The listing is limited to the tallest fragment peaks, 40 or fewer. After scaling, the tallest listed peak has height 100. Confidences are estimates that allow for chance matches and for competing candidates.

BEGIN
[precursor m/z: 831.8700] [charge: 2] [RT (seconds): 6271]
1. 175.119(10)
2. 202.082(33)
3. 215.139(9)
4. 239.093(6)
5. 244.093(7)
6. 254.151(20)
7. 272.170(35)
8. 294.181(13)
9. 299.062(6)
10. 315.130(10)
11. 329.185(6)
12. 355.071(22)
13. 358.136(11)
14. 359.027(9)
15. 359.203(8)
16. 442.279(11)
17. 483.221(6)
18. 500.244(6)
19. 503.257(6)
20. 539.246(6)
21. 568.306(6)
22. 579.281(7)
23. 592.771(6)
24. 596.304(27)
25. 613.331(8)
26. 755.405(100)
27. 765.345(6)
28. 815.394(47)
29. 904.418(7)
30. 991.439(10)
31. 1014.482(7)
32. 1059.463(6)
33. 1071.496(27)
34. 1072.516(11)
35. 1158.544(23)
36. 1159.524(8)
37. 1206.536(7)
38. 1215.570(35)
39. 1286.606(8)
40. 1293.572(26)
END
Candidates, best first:
- NSSSAGSGSGDPSEGLPR selected as M+1 (confidence 90%)
Backbone bonds with an ion: 10 of 17
Protein's organism: Homo sapiens
Observed mass: 1661.725 Da (M+1 peak)
Assignments: {"y1": 175.119, "b2": 202.082, "y2": 272.170, "b4-18": 358.136, "y4": 442.279, "y7": 755.405, "y17-18^2": 765.345, "y10": 1014.482, "y11": 1071.496, "y12": 1158.544, "y13": 1215.570, "y14": 1286.606}

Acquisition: Origin (species): Homo sapiens. Digest: trypsin. Fragmentation was carried out by HCD.